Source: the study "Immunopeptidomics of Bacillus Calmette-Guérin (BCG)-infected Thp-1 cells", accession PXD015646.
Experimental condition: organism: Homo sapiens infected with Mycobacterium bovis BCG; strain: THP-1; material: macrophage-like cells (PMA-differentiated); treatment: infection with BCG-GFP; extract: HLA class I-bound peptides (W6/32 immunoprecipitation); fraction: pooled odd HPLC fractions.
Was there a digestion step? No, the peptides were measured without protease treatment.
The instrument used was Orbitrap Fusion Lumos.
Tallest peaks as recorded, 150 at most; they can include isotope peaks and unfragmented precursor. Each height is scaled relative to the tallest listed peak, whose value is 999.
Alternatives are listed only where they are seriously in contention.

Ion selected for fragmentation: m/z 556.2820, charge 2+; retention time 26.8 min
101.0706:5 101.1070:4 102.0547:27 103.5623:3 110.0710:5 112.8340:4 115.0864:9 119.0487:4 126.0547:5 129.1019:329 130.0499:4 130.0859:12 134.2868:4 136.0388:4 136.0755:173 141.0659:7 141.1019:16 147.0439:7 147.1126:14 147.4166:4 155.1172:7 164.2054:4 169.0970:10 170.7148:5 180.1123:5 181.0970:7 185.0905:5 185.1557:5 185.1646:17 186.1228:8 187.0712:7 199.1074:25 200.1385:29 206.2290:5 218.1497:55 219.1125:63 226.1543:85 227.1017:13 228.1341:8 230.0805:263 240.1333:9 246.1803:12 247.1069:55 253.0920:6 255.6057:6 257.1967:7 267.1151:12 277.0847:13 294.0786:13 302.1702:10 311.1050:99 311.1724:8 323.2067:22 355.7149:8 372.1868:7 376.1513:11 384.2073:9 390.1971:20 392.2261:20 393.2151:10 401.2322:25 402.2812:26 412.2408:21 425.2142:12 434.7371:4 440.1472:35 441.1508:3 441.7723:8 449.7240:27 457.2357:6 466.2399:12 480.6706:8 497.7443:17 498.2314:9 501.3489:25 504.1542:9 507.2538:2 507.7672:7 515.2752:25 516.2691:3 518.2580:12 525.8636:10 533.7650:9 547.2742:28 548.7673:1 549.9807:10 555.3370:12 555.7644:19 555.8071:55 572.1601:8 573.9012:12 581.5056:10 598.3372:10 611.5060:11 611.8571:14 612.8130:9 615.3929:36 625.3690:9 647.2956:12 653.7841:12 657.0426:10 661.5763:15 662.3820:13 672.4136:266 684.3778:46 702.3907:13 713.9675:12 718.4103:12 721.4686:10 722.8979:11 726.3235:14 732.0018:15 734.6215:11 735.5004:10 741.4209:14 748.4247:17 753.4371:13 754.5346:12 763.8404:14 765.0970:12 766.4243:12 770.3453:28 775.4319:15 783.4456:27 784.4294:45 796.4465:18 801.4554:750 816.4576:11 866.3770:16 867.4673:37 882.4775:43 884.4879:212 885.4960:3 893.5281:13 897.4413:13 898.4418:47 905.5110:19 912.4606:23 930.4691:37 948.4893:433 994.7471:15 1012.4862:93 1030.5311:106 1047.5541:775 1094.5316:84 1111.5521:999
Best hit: YM(ox)EGNVRKV [confident]
Elemental formula: C47H78N14O15S | Error: +0.2 ppm | Explained intensity: 51% | Observed mass: 1110.549 Da
Peak annotations:
  1111.5521 prec+
  801.4554 y7+
  948.4893 y8+
  672.4136 y6+
  884.4879 y8-CH4SO+
  136.0755 Imm-Y
  311.1050 b2+
  247.1069 b2-CH4SO+
  784.4294 y7-NH3+
  615.3929 y5+
  440.1472 b3+
  547.2742 prec-H2O++
  783.4456 y7-H2O+
  102.0547 Imm-E
  402.2812 y3+
  501.3489 y4+
  401.2322 y7++
  392.2261 y7-H2O++
  497.7443 b8++
  866.3770 b7+
  466.2399 y8-NH3++
  246.1803 y2+
  376.1513 b3-CH4SO+
  101.1070 Imm-K
  885.4960 y8-CH4SO+ M+1
  441.1508 b3+ M+1